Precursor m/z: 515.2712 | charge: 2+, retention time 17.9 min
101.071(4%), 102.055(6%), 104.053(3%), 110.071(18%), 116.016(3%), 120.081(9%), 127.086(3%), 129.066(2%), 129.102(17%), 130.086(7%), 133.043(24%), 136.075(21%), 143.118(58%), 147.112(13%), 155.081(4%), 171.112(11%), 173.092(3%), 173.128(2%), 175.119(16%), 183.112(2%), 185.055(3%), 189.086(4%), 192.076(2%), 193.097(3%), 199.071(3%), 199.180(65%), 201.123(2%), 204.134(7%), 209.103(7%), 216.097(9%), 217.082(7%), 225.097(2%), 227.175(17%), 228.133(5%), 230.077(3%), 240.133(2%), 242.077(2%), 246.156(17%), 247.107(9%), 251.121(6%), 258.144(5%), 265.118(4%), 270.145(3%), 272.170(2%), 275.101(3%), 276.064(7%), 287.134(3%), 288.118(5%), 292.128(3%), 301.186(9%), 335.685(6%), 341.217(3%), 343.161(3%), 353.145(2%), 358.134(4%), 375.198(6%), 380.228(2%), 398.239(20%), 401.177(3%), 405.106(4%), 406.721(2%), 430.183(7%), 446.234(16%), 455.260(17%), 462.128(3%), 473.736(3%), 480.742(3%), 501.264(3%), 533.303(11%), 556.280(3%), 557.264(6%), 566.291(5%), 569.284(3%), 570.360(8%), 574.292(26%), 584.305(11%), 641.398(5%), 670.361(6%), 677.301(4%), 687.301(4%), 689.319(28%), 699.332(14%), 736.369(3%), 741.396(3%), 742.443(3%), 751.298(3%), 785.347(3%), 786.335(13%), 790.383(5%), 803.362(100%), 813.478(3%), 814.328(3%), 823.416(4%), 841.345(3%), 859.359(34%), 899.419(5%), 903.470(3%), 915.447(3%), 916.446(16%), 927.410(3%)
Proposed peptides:
1. LLNDQAEAR - 99%
Modified residues: none; Molecular formula: C42H72N14O16; Precursor error: +2.7 ppm; Precursor neutral mass: 1028.528 Da
Peak annotations:
| m/z | ion |
|---|---|
| 101.071 | Q immonium |
| 102.055 | E immonium |
| 175.119 | y1 |
| 199.180 | a2 |
| 227.175 | b2 |
| 246.156 | y2 |
| 341.217 | b3 |
| 343.161 | LND internal |
| 358.134 | NDQ internal |
| 375.198 | y3 |
| 446.234 | y4 |
| 556.280 | y5-H2O |
| 557.264 | y5-NH3 |
| 566.291 | b5-H2O |
| 574.292 | y5 |
| 584.305 | b5 |
| 689.319 | y6 |
| 785.347 | y7-H2O |
| 786.335 | y7-NH3 |
| 803.362 | y7 |
| 899.419 | y8-NH3 |
| 916.446 | y8 |

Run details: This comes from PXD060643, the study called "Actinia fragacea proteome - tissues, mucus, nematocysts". Sample origin: Actinia fragacea. Peptides were generated by digestion with trypsin. The experiment used Q Exactive HF as its mass spectrometer.